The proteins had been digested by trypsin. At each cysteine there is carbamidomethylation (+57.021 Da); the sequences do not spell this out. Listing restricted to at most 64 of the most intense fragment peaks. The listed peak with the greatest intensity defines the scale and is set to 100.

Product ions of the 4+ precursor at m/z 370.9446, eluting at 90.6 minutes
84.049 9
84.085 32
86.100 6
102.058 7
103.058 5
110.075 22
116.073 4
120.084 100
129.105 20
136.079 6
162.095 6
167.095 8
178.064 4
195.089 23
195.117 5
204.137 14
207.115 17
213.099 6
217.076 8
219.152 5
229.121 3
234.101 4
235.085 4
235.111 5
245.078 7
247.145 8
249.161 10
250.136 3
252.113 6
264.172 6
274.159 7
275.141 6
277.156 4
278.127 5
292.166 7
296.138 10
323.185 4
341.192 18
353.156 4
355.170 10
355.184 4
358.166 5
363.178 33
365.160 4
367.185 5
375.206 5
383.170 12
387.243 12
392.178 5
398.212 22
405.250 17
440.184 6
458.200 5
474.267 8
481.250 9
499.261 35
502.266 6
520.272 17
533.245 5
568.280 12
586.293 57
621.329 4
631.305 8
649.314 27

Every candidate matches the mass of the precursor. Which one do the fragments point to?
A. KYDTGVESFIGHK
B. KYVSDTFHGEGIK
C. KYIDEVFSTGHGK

It is C, KYIDEVFSTGHGK.

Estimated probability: 0.99
Fragment assignments: {"120.084": "imm. F", "586.293": "y6", "499.261": "y5", "649.314": "b5", "195.089": "GH internal", "398.212": "y4", "341.192": "y3", "405.250": "b3", "520.272": "b4", "204.137": "y2", "387.243": "b3-18", "568.280": "y6-18", "383.170": "STGH internal", "249.161": "YI-28 internal", "296.138": "TGH internal", "481.250": "y9^2+", "631.305": "b5-18", "247.145": "VF internal", "167.095": "y5^3+", "245.078": "DE internal", "292.166": "b2", "274.159": "b2-18", "264.172": "a2", "502.266": "b4-18", "275.141": "b2-17", "367.185": "y7^2+", "392.178": "YID internal", "323.185": "y3-18", "353.156": "TGHG internal", "277.156": "YI internal", "250.136": "y5^2+"}